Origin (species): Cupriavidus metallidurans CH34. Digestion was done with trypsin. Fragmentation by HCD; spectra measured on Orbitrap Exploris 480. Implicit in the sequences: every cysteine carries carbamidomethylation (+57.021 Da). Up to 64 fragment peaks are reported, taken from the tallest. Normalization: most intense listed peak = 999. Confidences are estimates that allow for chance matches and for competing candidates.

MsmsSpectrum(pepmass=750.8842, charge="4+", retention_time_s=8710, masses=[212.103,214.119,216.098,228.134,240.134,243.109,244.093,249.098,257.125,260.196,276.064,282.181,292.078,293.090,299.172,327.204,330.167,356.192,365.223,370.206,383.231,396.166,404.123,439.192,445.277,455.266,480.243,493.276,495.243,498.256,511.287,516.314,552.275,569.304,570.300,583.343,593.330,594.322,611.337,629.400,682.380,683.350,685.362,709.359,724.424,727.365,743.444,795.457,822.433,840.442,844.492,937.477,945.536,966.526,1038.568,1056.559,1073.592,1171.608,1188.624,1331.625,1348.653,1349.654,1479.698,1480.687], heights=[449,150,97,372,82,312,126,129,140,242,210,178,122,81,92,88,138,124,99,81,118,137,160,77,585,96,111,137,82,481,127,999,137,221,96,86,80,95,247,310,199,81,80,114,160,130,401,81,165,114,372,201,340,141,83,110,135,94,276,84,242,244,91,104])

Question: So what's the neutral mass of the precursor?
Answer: 2999.508 Da, from (m/z − 1.00728) × 4.

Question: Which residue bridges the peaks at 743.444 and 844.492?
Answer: Delta = 101.048; match: threonine (T) (residue mass 101.048).

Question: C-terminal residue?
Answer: It is lysine (K).

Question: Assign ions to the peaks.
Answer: 212.103 (b3-18), 214.119 (internal-VN), 216.098 (internal-TN), 228.134 (internal-QV), 240.134 (internal-APA), 243.109 (internal-GGQ), 244.093 (internal-DQ), 257.125 (internal-AGQ), 260.196 (y2), 276.064 (internal-CD), 282.181 (internal-PAL), 292.078 (internal-MC), 299.172 (internal-NIA), 327.204 (internal-VNL), 330.167 (internal-LTD), 356.192 (internal-LGGQ), 370.206 (internal-IAGQ), 383.231 (internal-PALT), 404.123 (internal-CDQ), 445.277 (y4), 493.276 (b6-18), 498.256 (internal-PALTD), 511.287 (b6), 516.314 (y5), 594.322 (b7-18), 611.337 (internal-PALTDI), 629.400 (y6), 709.359 (b8-18), 727.365 (b8), 743.444 (y7), 822.433 (b9-18), 840.442 (b9), 844.492 (y8), 945.536 (y9), 1056.559 (y10-17), 1073.592 (y10), 1171.608 (y11-17), 1188.624 (y11), 1331.625 (y12-17), 1348.653 (y12), 1349.654 (y12 iso1), 1479.698 (y13)

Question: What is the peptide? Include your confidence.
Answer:
1) GTAPALTDILGGQVNLMCDQTTNIAGQLK	very high, 99%

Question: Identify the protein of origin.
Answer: Extra-cytoplasmic Solute Receptor (bug, Q1LS60), residues 188 to 216.